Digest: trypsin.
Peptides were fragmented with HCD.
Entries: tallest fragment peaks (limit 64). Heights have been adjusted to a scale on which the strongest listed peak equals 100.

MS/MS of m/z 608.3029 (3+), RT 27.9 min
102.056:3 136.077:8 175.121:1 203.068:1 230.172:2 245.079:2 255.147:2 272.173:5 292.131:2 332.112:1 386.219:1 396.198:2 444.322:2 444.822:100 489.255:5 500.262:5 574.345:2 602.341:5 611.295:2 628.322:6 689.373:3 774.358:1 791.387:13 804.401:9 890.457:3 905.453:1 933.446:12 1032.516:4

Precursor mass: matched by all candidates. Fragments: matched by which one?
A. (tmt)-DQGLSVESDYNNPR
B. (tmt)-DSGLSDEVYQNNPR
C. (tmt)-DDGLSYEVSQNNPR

The answer is (tmt)-DSGLSDEVYQNNPR, option B. b and y ions that find a matching peak: 4 for A, 14 for B and 5 for C.

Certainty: 0.99
Assignments:
imm E 102.056
imm Y 136.077
y1 175.121
internal SD 203.068
cleaved tag 230.172
internal DE 245.079
y2-NH3 255.147
y2 272.173
internal YQ 292.131
internal SDE 332.112
y3 386.219
y6^2 396.198
b3 489.255
y4 500.262
a4 574.345
b4 602.341
y5-NH3 611.295
y5 628.322
b5 689.373
y6-NH3 774.358
y6 791.387
b6 804.401
y7 890.457
a7 905.453
b7 933.446
b8 1032.516